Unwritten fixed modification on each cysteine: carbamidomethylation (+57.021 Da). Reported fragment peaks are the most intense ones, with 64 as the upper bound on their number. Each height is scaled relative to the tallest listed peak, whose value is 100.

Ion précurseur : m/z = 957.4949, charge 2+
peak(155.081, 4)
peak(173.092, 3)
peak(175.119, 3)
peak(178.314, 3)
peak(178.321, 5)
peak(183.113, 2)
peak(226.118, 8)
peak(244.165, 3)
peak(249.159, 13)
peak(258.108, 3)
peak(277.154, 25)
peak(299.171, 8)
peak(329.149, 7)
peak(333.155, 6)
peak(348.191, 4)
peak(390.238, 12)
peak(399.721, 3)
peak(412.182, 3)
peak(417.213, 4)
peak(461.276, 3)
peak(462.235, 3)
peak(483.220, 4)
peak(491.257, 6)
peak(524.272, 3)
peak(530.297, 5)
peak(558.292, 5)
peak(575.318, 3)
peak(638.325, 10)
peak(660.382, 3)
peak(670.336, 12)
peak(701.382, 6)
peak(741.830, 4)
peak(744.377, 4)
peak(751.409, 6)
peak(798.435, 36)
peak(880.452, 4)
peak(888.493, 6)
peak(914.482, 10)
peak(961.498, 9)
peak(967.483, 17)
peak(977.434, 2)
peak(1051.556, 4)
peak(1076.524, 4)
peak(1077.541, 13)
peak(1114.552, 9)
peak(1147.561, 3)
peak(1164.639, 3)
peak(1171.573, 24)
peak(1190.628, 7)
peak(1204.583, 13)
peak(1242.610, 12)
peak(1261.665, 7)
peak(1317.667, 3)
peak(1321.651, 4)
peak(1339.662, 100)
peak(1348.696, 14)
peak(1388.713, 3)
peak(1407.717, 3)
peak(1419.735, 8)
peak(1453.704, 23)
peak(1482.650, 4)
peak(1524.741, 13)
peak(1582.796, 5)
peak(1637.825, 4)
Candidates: {"LYLANPAGFSEIFSTQR": "99%"}
Precursor mass error: +3.6 ppm; Cleavages seen: 13 of 16; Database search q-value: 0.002; Neutral mass: 1912.975 Da
Peaks accounted for:
peak(155.081, 4) none
peak(173.092, 3) none
peak(175.119, 3) y1
peak(178.314, 3) none
peak(178.321, 5) none
peak(183.113, 2) none
peak(226.118, 8) int(PAG)
peak(244.165, 3) none
peak(249.159, 13) a2
peak(258.108, 3) none
peak(277.154, 25) b2
peak(299.171, 8) int(LAN)
peak(329.149, 7) none
peak(333.155, 6) none
peak(348.191, 4) int(YLA)
peak(390.238, 12) b3
peak(399.721, 3) none
peak(412.182, 3) none
peak(417.213, 4) none
peak(461.276, 3) b4
peak(462.235, 3) int(YLAN)
peak(483.220, 4) none
peak(491.257, 6) y4
peak(524.272, 3) none
peak(530.297, 5) none
peak(558.292, 5) b5-NH3
peak(575.318, 3) b5
peak(638.325, 10) y5
peak(660.382, 3) none
peak(670.336, 12) y12^2
peak(701.382, 6) none
peak(741.830, 4) none
peak(744.377, 4) none
peak(751.409, 6) y6
peak(798.435, 36) none
peak(880.452, 4) y7
peak(888.493, 6) none
peak(914.482, 10) none
peak(961.498, 9) none
peak(967.483, 17) y8
peak(977.434, 2) none
peak(1051.556, 4) none
peak(1076.524, 4) none
peak(1077.541, 13) none
peak(1114.552, 9) y9
peak(1147.561, 3) none
peak(1164.639, 3) none
peak(1171.573, 24) y10
peak(1190.628, 7) none
peak(1204.583, 13) none
peak(1242.610, 12) y11
peak(1261.665, 7) none
peak(1317.667, 3) none
peak(1321.651, 4) y12-H2O
peak(1339.662, 100) y12
peak(1348.696, 14) none
peak(1388.713, 3) none
peak(1407.717, 3) none
peak(1419.735, 8) none
peak(1453.704, 23) y13
peak(1482.650, 4) none
peak(1524.741, 13) y14
peak(1582.796, 5) none
peak(1637.825, 4) y15

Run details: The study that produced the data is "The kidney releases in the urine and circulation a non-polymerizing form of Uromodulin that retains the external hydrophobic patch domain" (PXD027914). The sample: organism: Homo sapiens; method: Orbitrap Fusion Lumos, trypsin digest, EThcD. Protein cleavage by trypsin. Frag. method: HCD.